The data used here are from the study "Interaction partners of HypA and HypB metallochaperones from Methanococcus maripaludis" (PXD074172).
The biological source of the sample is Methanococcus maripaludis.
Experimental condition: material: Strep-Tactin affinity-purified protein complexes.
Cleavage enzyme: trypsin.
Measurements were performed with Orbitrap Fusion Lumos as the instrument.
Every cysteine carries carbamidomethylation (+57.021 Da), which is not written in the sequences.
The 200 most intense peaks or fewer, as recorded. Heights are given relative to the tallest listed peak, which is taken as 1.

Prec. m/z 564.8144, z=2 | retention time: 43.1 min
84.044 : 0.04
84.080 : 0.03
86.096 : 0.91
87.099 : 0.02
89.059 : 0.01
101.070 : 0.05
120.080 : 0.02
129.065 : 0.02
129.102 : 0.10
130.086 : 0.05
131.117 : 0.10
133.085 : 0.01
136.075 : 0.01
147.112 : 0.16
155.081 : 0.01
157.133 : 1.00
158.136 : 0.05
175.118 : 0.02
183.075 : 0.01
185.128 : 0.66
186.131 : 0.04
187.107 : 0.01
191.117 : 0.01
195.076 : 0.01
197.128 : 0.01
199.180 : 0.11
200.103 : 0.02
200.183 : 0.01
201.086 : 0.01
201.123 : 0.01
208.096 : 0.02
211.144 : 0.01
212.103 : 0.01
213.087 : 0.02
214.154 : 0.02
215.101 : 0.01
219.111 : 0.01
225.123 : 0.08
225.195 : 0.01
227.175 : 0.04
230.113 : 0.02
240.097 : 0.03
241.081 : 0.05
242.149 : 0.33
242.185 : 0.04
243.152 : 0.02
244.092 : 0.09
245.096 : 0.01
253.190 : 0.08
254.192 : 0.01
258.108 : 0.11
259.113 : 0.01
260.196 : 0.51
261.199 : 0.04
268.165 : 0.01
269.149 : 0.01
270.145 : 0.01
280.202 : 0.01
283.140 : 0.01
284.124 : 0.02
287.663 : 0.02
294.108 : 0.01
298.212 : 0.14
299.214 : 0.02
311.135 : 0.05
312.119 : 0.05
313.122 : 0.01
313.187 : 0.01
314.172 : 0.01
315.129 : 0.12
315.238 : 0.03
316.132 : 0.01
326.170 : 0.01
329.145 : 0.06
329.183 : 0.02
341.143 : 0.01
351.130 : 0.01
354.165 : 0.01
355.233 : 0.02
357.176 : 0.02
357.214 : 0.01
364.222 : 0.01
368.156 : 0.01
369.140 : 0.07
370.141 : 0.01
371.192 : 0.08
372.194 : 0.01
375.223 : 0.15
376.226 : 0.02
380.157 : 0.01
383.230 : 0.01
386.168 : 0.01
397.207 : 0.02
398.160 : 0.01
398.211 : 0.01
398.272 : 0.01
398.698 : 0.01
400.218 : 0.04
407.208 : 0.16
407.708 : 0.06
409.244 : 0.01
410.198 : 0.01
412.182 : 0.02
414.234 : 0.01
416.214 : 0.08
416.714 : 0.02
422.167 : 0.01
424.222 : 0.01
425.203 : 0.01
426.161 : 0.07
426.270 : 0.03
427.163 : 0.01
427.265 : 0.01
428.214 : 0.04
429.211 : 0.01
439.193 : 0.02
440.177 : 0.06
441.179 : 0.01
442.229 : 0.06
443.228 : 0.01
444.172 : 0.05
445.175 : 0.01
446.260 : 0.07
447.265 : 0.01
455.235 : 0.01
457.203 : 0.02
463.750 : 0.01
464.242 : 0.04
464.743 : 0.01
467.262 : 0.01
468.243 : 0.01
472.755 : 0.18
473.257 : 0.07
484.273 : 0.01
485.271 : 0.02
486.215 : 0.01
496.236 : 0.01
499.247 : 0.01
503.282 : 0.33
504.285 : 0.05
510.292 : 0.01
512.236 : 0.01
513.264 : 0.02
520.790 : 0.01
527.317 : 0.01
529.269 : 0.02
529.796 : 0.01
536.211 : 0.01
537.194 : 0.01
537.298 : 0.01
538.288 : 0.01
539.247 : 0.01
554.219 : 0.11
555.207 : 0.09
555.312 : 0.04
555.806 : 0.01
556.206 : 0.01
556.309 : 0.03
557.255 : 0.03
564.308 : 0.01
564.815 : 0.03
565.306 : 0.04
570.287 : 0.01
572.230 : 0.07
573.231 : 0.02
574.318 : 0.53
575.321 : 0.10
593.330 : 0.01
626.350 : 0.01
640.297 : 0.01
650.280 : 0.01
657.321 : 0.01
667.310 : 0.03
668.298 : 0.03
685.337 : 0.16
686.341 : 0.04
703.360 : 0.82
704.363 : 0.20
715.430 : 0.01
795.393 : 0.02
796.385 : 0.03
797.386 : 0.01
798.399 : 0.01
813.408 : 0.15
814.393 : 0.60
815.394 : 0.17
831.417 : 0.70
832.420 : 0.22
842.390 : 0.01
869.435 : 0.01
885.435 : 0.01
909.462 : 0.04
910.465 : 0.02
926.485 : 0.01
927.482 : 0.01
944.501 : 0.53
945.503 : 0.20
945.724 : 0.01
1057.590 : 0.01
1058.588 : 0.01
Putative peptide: ALIQEAGADLK (near certain, 99%)
Modifications: none | Elemental formula: C49H85N13O17 | Theoretical neutral mass: 1127.6186 Da | Precursor error: -3.9 ppm | Explained intensity: 82% | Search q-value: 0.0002 | Observed mass: 1127.614 Da | Residues the ladder does not order: none
Fragment annotation: 84.044: imm. E-H2O | 84.080: imm. K-NH3 | 86.096: imm. L/I | 87.099: imm. L/I iso1 | 101.070: imm. Q | 129.065: internal-AG | 129.102: y1-H2O | 130.086: y1-NH3 | 147.112: y1 | 157.133: a2 | 158.136: a2 iso1 | 183.075: internal-EA-H2O | 185.128: b2 | 186.131: b2 iso1 | 199.180: internal-LI-CO | 200.103: internal-AGA | 200.183: internal-LI-CO iso1 | 201.086: internal-EA | 214.154: internal-IQ-CO | 227.175: internal-LI | 230.113: internal-QE-CO | 240.097: internal-QE-H2O | 242.149: internal-IQ | 242.185: y2-H2O | 243.152: internal-IQ iso1 | 244.092: internal-GAD | 245.096: internal-GAD iso1 | 258.108: internal-QE | 259.113: internal-QE iso1 | 260.196: y2 | 261.199: y2 iso1 | 280.202: b3-H2O | 287.663: y6++ | 298.212: b3 | 299.214: b3 iso1 | 311.135: internal-QEA-H2O | 315.129: internal-AGAD | 316.132: internal-AGAD iso1 | 329.145: internal-QEA | 355.233: internal-LIQ | 357.176: internal-GADL | 357.214: y3-H2O | 371.192: internal-IQE | 372.194: internal-IQE iso1 | 375.223: y3 | 376.226: y3 iso1 | 386.168: internal-QEAG | 407.208: y8-H2O++ | 407.708: y8-H2O++ iso1 | 409.244: b4-NH3 | 416.214: y8++ | 416.714: y8++ iso1 | 426.270: b4 | 442.229: internal-IQEA | 446.260: y4 | 447.265: y4 iso1 | 463.750: y9-H2O++ | 464.242: y9-NH3++ | 464.743: y9-NH3++ iso1 | 472.755: y9++ | 473.257: y9++ iso1 | 484.273: internal-LIQE | 485.271: y5-H2O | 503.282: y5 | 504.285: y5 iso1 | 527.317: a5 | 537.298: b5-H2O | 538.288: b5-NH3 | 555.312: b5 | 555.806: p-H2O++ | 564.815: p++ | 574.318: y6 | 575.321: y6 iso1 | 626.350: b6 | 703.360: y7 | 704.363: y7 iso1 | 813.408: y8-H2O | 814.393: y8-NH3 | 815.394: y8-NH3 iso1 | 831.417: y8 | 832.420: y8 iso1 | 869.435: b9 | 926.485: y9-H2O | 927.482: y9-H2O iso1 | 944.501: y9 | 945.503: y9 iso1 | 1057.590: y10 | 1058.588: y10 iso1